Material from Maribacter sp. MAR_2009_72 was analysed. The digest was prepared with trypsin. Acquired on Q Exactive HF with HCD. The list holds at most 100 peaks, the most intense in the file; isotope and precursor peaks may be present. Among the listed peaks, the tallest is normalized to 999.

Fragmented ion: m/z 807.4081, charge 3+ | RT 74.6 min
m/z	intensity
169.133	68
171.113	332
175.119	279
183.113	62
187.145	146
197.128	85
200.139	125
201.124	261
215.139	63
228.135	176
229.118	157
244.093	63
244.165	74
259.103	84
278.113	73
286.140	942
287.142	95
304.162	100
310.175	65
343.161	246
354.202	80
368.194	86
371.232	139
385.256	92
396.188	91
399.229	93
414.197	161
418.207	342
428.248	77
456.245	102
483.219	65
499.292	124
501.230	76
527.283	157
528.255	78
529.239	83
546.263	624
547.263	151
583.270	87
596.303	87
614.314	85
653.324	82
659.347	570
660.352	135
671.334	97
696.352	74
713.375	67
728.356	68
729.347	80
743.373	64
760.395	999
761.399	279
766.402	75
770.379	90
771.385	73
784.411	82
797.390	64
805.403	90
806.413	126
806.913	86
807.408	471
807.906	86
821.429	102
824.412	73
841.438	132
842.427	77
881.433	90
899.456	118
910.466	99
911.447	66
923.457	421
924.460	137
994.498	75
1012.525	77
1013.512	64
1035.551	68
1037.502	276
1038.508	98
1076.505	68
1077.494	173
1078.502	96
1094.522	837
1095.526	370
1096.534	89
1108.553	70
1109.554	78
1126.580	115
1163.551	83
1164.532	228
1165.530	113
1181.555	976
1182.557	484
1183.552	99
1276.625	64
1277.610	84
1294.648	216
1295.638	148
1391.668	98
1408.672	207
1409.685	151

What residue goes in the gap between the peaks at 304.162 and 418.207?
Delta = 114.045; match: asparagine (N) (residue mass 114.043).

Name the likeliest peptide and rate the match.
GIDLGAGSLDLNLSGNYTIQNER (confidence 99%)

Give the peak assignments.
mz,ion
171.11,b2
175.12,y1
183.11,internal SL-18
187.15,internal TI-28
197.13,internal TI-18
200.14,internal LN-28
201.12,internal SL
215.14,internal TI
228.14,internal LN
229.12,internal ID
244.09,internal NE
259.10,internal SGN
278.11,internal NY
286.14,b3
287.14,b3+i
304.16,y2
343.16,internal DLN
371.23,a4
399.23,b4
418.21,y3
428.25,a5
456.25,b5
527.28,b6
528.26,y4-18
529.24,y4-17
546.26,y4
547.26,y4+i
653.32,b8-18
659.35,y5
660.35,y5+i
671.33,b8
743.37,y6-17
760.40,y6
761.40,y6+i
766.40,b9-18
807.41,p^3
881.43,b10-18
899.46,b10
923.46,y7
924.46,y7+i
1012.53,b11
1037.50,y8
1038.51,y8+i
1076.51,y9-18
1077.49,y9-17
1078.50,y9-17+i
1094.52,y9
1095.53,y9+i
1096.53,y9+2i
1108.55,b12-18
1109.55,b12-17
1126.58,b12
1163.55,y10-18
1164.53,y10-17
1165.53,y10-17+i
1181.56,y10
1182.56,y10+i
1183.55,y10+2i
1276.63,y11-18
1277.61,y11-17
1294.65,y11
1391.67,y12-17
1408.67,y12
1409.69,y12+i

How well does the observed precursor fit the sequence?
Against the calculated m/z of 807.4066, the error is +1.9 ppm.

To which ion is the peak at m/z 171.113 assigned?
At m/z 171.113 the ion is b2, which denotes the first 2 residues (GI), charge 1+.

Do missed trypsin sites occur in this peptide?
No missed cleavages.